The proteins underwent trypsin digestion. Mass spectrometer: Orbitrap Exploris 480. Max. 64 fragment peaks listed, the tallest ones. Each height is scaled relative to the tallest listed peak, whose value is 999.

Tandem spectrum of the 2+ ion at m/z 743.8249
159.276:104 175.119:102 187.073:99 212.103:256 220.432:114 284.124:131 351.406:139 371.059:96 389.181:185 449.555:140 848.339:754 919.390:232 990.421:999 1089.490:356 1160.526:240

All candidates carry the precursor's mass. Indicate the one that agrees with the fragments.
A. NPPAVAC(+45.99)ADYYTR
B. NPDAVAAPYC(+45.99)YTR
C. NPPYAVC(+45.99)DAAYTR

The answer is NPDAVAAPYC(+45.99)YTR, option B.

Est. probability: 0.99
Fragment annotation:
| m/z | ion |
|---|---|
| 175.12 | y1 |
| 848.34 | y6 |
| 919.39 | y7 |
| 990.42 | y8 |
| 1089.49 | y9 |
| 1160.53 | y10 |
| 212.10 | b2 |
| 187.07 | int. DA |
| 284.12 | int. PDA |